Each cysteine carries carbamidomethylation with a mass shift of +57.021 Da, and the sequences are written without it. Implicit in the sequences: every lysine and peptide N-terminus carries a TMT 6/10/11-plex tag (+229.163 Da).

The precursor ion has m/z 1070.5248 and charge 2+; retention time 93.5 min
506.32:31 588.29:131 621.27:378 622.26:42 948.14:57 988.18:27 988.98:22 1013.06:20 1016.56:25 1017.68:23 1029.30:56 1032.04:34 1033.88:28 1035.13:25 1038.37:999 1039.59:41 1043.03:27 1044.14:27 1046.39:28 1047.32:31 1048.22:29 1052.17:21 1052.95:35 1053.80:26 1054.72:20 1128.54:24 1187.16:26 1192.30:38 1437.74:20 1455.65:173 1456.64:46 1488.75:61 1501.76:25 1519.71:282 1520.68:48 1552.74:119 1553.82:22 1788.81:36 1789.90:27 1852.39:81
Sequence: LYDPTEGM[+15.9949]VSVDGQDIR
ID confidence: 90%
Error: -0.3 ppm
Cleavages seen: 4 of 16
Source protein: ATP-dependent translocase ABCB1 (ABCB1, P08183)
Observed mass: 2139.035 Da
Order not fixed by the main ion series: L1-Y2, P4-V11, G13-R17
Peak identities: 588.29 is y5, 1519.71 is y14, 506.32 is b2, 621.27 is b3, 1437.74 is b11, 1552.74 is b12, 1501.76 is y14-H2O, 622.26 is b3 iso1, 1520.68 is y14 iso1, 1553.82 is b12 iso1

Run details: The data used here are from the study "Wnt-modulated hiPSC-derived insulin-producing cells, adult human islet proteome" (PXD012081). Species: Homo sapiens. Experimental condition: run type: fraction series; material: hiPSC-derived pancreatic endocrine cells and adult pancreatic islets (mixed in TMT pool); extract: basic pH reversed-phase peptide fraction. Protein digestion was performed with trypsin. Precursors were fragmented using CID; instrument: Orbitrap Fusion. Low-resolution MS/MS; allow 0.5 m/z on fragment masses.